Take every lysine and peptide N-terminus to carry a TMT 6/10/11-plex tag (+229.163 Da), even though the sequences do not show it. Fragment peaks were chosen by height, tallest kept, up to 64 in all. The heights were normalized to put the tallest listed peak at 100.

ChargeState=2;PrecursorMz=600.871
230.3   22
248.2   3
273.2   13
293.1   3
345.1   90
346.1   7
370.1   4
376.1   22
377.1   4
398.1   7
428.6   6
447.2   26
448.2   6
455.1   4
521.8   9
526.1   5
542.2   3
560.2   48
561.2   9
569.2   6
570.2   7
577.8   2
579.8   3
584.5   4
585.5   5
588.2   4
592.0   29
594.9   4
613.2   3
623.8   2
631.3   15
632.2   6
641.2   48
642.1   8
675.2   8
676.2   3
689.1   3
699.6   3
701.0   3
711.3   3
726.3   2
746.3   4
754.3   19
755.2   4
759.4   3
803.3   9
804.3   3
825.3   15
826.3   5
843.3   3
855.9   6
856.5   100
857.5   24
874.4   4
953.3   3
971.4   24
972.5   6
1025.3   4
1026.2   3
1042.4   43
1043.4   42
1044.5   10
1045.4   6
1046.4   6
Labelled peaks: y6 856.5 | b1 345.1 | y3 560.2 | b4 641.2 | precursor-H2O++ 592.0 | y2 447.2 | y6 iso1 857.5 | y1 376.1 | b5 754.3 | b6 825.3 | y4 631.3 | y3 iso1 561.2 | b4 iso1 642.1 | b3 570.2 | y6++ 428.6 | y2 iso1 448.2 | y4 iso1 632.2 | b6 iso1 826.3 | y1 iso1 377.1 | b5 iso1 755.2 | y5 759.4 | a5 726.3
Top hit: DPQALAK, probability 99%
Modified residues: only the fixed ones
Formula: C48[13C]8H95N11[15N]2O15
Explained intensity: 62%
Bond coverage: 6 of 6
Measured neutral mass: 1199.727 Da
Residues whose order the peaks leave open: none

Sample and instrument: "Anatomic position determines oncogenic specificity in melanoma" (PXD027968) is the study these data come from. Species of origin: Homo sapiens. Cell lysis, anti-V5 immunoprecipitation on Protein G beads, on-bead trypsin/LysC digestion, TMT11-plex labelling, high-pH reversed-phase fractionation into 4 fractions; EASY-nLC 1200 with Orbitrap Fusion Lumos, MS3 SPS. Sample conditions: strain: WM3918; material: melanoma cells; genotype: CRKL overexpression; extract: anti-V5 immunoprecipitation; multiplexed groups: V5-tagged CRKL bait (6 replicates) and untagged CRKL control (5 replicates). The enzyme used for digestion was trypsin. Spectra were recorded on Orbitrap Fusion Lumos using CID fragmentation. The fragment scans are low resolution (about ±0.5 m/z).